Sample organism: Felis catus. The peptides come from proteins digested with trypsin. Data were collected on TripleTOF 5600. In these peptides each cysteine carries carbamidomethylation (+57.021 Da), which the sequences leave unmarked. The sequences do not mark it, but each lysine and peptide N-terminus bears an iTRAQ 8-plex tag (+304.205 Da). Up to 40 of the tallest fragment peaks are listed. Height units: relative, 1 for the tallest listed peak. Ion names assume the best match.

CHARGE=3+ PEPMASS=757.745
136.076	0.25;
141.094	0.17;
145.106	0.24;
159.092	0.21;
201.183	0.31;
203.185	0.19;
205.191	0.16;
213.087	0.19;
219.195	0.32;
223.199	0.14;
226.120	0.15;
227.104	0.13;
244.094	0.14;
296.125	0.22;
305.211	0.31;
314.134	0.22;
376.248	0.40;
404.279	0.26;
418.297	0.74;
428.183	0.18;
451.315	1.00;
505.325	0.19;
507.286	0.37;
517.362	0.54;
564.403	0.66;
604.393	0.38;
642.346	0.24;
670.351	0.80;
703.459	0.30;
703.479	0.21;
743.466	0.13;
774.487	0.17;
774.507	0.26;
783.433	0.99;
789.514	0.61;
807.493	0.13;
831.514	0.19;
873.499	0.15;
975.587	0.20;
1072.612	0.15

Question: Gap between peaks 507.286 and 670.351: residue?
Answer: Difference 163.065, in line with tyrosine (Y) (residue mass 163.063).

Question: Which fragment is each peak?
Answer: {"y1 +K": 451.32, "y2 +L": 564.40, "y4 +DQ": 807.49, "y6 +PA": 975.59, "b1 +A": 376.25, "b2 +M": 507.29, "b3 +Y": 670.35, "b4 +L": 783.43, "a3": 642.35, "internal PDT-H2O": 296.13, "internal PDT": 314.13, "Y immonium": 136.08, "tag ion": 305.21}

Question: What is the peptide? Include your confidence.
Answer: AMYLPDTLSPADQLK
Match probability: 90%

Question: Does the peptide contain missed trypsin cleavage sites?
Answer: None present.

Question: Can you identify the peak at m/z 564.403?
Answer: You are looking at y2 at m/z 564.403, which corresponds to the last 2 residues (LK), charge 1+.